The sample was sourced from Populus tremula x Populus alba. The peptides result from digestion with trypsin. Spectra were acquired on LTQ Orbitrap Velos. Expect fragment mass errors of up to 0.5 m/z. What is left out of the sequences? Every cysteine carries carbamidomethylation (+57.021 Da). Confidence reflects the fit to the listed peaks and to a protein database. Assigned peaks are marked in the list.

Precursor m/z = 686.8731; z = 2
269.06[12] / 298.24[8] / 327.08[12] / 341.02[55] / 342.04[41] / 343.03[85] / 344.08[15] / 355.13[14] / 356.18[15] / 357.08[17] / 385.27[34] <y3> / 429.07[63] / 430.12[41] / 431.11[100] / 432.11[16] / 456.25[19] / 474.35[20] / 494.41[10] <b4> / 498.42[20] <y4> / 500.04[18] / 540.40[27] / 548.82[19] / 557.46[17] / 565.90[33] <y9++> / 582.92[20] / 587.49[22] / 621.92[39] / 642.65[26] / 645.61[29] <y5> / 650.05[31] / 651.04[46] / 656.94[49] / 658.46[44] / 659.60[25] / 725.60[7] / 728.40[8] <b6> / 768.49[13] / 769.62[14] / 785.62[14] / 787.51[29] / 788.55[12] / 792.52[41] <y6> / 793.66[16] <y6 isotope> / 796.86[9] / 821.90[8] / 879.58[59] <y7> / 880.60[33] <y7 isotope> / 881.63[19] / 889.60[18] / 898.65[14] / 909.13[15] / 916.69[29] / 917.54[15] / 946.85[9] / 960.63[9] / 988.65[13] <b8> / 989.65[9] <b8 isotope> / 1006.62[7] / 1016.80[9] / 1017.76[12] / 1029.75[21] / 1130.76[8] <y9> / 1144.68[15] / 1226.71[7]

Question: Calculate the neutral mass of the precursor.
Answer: It comes to 1371.732 Da, via (m/z − 1.00728) × 2.

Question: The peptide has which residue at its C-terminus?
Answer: Arginine, symbol R.

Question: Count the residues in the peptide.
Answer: It contains 11 residues.

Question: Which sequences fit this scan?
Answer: IENHSFFLPIR (almost certain)